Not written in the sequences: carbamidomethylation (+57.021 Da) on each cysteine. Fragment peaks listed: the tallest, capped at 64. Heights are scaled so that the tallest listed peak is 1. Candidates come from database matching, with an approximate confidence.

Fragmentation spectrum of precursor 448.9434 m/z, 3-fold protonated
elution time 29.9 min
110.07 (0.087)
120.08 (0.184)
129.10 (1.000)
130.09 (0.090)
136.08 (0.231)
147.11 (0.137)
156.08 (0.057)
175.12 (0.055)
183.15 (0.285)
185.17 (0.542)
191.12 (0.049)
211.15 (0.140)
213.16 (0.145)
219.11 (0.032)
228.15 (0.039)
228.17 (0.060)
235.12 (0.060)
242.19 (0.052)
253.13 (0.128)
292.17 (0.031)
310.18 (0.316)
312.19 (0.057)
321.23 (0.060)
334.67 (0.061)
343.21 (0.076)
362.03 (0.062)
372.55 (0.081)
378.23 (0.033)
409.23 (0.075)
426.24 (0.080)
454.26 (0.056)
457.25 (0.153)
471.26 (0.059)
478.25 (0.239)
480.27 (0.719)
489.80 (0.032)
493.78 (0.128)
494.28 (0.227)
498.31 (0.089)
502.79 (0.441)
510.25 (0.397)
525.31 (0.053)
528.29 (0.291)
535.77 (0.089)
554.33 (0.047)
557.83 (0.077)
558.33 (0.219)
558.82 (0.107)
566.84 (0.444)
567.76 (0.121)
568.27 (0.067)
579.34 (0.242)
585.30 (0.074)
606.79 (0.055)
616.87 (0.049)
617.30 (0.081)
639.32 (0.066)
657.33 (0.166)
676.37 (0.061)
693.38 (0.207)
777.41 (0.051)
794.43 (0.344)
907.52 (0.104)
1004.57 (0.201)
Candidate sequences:
1. LVKPLTNVARPH (99%)
Modified residues: none
Molecular formula: C61H105N19O15
Calculated mass: 1343.8038 Da
Share of listed intensity explained: 50%
Bond coverage: 10 of 11
Protein: Bone morphogenetic protein 15 (BMP15, O95972)
Observed mass: 1343.808 Da
Order not shown by the fragments: L1-V2
Peak annotations:
110.07 (0.087) immonium H
120.08 (0.184) ?
129.10 (1.000) ?
130.09 (0.090) ?
136.08 (0.231) ?
147.11 (0.137) ?
156.08 (0.057) y1
175.12 (0.055) ?
183.15 (0.285) ?
185.17 (0.542) a2
191.12 (0.049) ?
211.15 (0.140) b4-NH3^2+
213.16 (0.145) b2
219.11 (0.032) ?
228.15 (0.039) int. AR
228.17 (0.060) int. VK
235.12 (0.060) y2-H2O
242.19 (0.052) ?
253.13 (0.128) y2
292.17 (0.031) ?
310.18 (0.316) ?
312.19 (0.057) int. PLT
321.23 (0.060) ?
334.67 (0.061) ?
343.21 (0.076) ?
362.03 (0.062) ?
372.55 (0.081) ?
378.23 (0.033) y10^3+
409.23 (0.075) y3
426.24 (0.080) int. PLTN
454.26 (0.056) y8^2+
457.25 (0.153) ?
471.26 (0.059) ?
478.25 (0.239) ?
480.27 (0.719) y4
489.80 (0.032) ?
493.78 (0.128) y9-H2O^2+
494.28 (0.227) y9-NH3^2+
498.31 (0.089) ?
502.79 (0.441) y9^2+
510.25 (0.397) ?
525.31 (0.053) int. PLTNV
528.29 (0.291) ?
535.77 (0.089) ?
554.33 (0.047) ?
557.83 (0.077) y10-H2O^2+
558.33 (0.219) y10-NH3^2+
558.82 (0.107) ?
566.84 (0.444) y10^2+
567.76 (0.121) ?
568.27 (0.067) ?
579.34 (0.242) y5
585.30 (0.074) ?
606.79 (0.055) ?
616.87 (0.049) ?
617.30 (0.081) ?
639.32 (0.066) ?
657.33 (0.166) ?
676.37 (0.061) ?
693.38 (0.207) y6
777.41 (0.051) y7-NH3
794.43 (0.344) y7
907.52 (0.104) y8
1004.57 (0.201) y9

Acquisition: This one is from Homo sapiens. Fragmentation type: HCD.